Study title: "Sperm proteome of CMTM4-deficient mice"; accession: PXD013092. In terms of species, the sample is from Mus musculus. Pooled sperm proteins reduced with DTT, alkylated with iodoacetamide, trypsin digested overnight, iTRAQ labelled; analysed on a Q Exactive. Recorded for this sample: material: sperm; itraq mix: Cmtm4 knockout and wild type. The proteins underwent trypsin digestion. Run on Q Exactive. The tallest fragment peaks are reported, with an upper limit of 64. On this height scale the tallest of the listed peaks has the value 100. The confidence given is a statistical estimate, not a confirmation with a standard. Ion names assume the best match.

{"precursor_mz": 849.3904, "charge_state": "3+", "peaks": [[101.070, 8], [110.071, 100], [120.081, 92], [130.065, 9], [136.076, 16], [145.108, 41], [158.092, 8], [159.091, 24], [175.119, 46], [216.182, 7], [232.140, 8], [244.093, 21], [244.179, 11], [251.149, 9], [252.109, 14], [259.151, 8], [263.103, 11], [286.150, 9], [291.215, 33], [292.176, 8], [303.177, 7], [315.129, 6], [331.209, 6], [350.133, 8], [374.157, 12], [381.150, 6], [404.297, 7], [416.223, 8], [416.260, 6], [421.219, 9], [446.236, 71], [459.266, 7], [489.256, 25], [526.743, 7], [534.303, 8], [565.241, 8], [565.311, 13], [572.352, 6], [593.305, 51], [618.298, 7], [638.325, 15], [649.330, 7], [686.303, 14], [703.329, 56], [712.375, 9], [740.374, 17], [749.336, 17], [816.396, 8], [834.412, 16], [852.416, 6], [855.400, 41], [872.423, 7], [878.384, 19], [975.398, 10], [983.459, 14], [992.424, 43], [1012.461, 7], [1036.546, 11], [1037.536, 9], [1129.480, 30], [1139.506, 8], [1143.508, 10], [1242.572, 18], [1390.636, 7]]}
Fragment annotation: {"175.12": "y1", "303.18": "y2", "489.26": "y3", "618.30": "y4", "749.34": "y5", "878.38": "y6", "992.42": "y7", "1129.48": "y8", "565.24": "y8^2", "1242.57": "y9", "244.18": "b1", "331.21": "b2", "446.24": "b3", "593.31": "b4", "740.37": "b5", "855.40": "b6", "983.46": "b7", "158.09": "y1-NH3", "286.15": "y2-NH3", "975.40": "y7-NH3", "1139.51": "b9-H2O", "216.18": "a1", "565.31": "a4", "712.38": "a5", "244.09": "DQ internal", "251.15": "LH internal", "252.11": "HN internal", "263.10": "DF internal", "350.13": "SDF internal", "381.15": "HNE internal", "101.07": "imm(Q)", "110.07": "imm(H)", "120.08": "imm(F)", "159.09": "imm(W)", "145.11": "cleaved tag"}
Candidates:
- [+144.1021]-VSDFFDQSSFLHNEMEWQR, 0.99
Explained intensity: 71%
Bond coverage: 16 of 18
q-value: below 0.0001
Species: Mus musculus
Precursor neutral mass: 2545.149 Da